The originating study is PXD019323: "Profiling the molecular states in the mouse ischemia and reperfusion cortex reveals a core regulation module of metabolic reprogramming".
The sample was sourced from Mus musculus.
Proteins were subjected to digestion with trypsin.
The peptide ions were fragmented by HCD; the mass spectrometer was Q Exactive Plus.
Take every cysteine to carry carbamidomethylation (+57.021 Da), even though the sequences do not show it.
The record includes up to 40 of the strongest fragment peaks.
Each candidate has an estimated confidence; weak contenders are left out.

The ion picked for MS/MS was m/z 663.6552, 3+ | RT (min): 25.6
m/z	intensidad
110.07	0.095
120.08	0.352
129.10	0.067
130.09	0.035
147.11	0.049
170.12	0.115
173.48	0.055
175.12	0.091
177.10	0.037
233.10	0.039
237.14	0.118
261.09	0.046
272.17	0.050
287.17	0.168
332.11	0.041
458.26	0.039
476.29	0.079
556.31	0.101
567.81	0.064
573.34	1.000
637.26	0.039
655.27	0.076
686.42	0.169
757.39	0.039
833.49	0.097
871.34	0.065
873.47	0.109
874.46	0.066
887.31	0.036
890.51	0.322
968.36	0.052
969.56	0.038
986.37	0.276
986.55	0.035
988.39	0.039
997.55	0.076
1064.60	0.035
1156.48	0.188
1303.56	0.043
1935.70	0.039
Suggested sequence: VHSDSETDDIGFIPSK[hydroxyisobutyryl]R
Estimated probability: 90%
PTMs: hydroxyisobutyrylation on K16
Formula: C85H133N23O32
Calculated monoisotopic mass: 1987.9487 Da
Bonds covered: 10 of 16
Protein match: Disks large homolog 4 (Dlg4, Q62108)
Measured neutral mass: 1987.944 Da
Order not shown by the fragments: V1-H2, S3-E6, T7-D8, S15-K16
Explained peaks:
573.34	y4
120.08	imm(F)
890.51	y7
986.37	b9
1156.48	b11
686.42	y5
287.17	y4 2+
237.14	b2
556.31	y4-NH3
833.49	y6
110.07	imm(H)
175.12	y1
476.29	y3
655.27	b6
871.34	b8
968.36	b9-H2O
1303.56	b12
332.11	internal-DSE
637.26	b6-H2O